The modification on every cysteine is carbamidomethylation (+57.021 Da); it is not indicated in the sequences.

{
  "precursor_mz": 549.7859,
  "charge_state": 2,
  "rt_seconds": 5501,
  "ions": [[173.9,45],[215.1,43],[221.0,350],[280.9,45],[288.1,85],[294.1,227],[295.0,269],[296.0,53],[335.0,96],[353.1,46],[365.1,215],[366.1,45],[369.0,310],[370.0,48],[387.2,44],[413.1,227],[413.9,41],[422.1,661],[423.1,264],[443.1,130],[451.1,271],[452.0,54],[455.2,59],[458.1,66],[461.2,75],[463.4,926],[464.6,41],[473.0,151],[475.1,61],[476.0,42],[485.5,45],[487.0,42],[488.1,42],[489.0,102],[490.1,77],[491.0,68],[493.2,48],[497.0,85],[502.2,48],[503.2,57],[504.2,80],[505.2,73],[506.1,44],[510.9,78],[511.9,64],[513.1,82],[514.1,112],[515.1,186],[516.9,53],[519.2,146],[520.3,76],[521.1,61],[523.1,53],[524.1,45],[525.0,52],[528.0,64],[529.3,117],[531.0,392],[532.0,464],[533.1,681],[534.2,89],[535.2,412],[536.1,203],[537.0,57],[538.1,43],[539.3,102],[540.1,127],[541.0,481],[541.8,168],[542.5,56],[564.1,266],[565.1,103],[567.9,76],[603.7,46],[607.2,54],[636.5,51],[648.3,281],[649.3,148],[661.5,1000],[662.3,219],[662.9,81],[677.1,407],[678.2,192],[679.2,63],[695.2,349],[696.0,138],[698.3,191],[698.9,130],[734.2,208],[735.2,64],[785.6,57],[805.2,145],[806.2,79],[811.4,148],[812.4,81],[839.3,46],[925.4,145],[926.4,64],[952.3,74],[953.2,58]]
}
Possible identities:
1. (+42.01)-MNYIIGAFK, probability 0.35
2. (+42.01)-MNYLLGAFK, probability 0.30
3. (+42.01)-MNYILGAFK, probability 0.30
These differ only by I and L, which have the same mass.
Measured neutral mass: 1097.557 Da
Assigned peaks, taking the likeliest candidate:
- y2+, 294.1
- y3+, 365.1
- y4+, 422.1
- y5+, 535.2
- y6+, 648.3
- y7+, 811.4
- y8+, 925.4
- y8++, 463.4
- b1+, 173.9
- b2+, 288.1
- b3+, 451.1
- b4+, 564.1
- b5+, 677.1
- b6+, 734.2
- b7+, 805.2
- b8+, 952.3
- prec-H2O++, 541.0
- y3+ M+1, 366.1
- b3+ M+1, 452.0
- b4+ M+1, 565.1
- y6+ M+1, 649.3
- b5+ M+1, 678.2
- b6+ M+1, 735.2
- b7+ M+1, 806.2
- y7+ M+1, 812.4
- y8+ M+1, 926.4

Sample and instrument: Proteins were subjected to digestion with trypsin. Fragmentation method: CID. The fragment scans are low resolution (about ±0.5 m/z).